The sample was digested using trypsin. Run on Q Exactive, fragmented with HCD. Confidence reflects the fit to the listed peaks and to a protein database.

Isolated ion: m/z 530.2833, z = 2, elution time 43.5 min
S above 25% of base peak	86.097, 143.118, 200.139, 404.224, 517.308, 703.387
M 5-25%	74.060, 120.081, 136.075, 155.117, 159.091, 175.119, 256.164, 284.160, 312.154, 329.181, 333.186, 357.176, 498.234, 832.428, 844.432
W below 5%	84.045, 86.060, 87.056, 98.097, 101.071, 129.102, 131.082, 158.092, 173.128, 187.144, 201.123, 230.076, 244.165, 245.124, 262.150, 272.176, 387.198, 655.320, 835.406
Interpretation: [Carbamidomethyl]-GLEWIAASR
Reliability: 0.75
Alternative assignments: something else - 0.25
Peaks accounted for: y1 at 175.119 | y2 at 262.150 | y3 at 333.186 | y4 at 404.224 | y5 at 517.308 | y6 at 703.387 | y7 at 832.428 | b3 at 357.176 | y1-NH3 at 158.092 | y2-NH3 at 245.124 | y4-NH3 at 387.198 | a1 at 87.056 | a2 at 200.139 | a3 at 329.181 | internal IAA at 256.164 | immonium E-H2O at 84.045 | immonium L/I at 86.097 | immonium W at 159.091